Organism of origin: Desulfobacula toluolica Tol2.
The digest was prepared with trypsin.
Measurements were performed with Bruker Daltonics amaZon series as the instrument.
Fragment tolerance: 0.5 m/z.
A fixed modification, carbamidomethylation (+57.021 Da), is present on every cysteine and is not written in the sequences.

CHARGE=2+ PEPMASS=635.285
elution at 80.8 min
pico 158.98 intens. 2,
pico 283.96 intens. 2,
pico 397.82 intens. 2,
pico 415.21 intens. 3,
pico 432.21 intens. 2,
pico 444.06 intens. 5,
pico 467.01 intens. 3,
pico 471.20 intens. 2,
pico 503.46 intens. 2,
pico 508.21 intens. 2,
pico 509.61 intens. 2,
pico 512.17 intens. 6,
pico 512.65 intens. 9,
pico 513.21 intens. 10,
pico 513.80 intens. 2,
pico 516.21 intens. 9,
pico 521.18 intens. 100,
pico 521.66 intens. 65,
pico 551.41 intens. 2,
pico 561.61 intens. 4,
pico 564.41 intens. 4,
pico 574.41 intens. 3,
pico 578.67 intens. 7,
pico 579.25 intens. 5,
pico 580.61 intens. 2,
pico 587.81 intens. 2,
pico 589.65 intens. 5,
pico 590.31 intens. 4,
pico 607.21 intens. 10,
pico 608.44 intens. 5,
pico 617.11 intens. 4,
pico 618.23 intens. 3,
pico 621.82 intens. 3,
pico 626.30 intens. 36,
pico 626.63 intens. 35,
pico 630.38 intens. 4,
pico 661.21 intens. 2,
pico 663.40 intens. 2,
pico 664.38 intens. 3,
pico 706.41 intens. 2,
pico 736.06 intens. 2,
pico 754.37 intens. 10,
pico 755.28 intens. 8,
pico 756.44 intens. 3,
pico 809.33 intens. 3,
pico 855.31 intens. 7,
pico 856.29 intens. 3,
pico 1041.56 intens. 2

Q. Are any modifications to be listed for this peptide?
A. No, nothing to report.

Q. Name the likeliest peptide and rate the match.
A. IDWTFYCHK (99%)

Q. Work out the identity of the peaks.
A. y7++ 521.18, p-H2O++ 626.30, y4 607.21, y5 754.37, y7-H2O++ or y7-NH3++ 512.65, b4 516.21, y8++ 578.67, y6 855.31, y3 444.06, b3 415.21, y6 isotope 856.29, y7 1041.56, immonium W 158.98, b5 663.40

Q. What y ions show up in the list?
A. y3, y4, y5, y6, y7 and y8.

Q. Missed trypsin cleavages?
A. There are none.